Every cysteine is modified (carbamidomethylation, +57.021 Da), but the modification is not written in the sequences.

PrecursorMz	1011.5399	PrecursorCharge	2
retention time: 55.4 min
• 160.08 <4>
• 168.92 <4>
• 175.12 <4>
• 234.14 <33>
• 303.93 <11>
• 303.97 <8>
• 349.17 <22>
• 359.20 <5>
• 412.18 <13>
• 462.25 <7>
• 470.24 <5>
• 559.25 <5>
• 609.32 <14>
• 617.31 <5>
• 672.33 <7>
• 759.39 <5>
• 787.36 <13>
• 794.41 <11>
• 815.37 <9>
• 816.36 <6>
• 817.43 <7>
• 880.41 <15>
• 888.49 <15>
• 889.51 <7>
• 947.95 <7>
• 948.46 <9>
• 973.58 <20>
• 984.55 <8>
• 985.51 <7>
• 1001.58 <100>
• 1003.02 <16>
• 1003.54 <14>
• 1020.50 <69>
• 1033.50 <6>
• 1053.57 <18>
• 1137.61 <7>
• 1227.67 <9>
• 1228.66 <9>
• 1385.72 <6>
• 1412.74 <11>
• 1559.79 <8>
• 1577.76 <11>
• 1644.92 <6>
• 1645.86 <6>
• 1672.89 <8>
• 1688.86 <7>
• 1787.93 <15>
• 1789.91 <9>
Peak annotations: y2 +SK (234.14), y3 +D (349.17), y4 +I (462.25), y5 +F (609.32), y7 +GQ (794.41), y9 +PE (1020.50), b8 (889.51), b11 +IPE (1228.66), b9-H2O (984.55), precursor-NH3++ (1003.02), internal PEGQ (412.18), internal PEGQF (559.25)
Call: YRILNASAIPEGQFIDSK
Confidence: fairly high
Modifications: none
Molecular formula: C91H144N24O28
Theoretical neutral mass: 2021.0582 Da
Backbone bonds with an ion: 7 of 17
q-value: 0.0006
Source protein: Myosin, heavy polypeptide 13, skeletal muscle (Myh13, B1AR69)
Protein positions: 726-743
Protein's organism: Mus musculus
Observed mass: 2021.065 Da

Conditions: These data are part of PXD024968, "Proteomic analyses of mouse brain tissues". Organism(s): Mus musculus. Protein digestion was performed with trypsin. For these measurements the instrument was Q Exactive HF and fragmentation was done by HCD.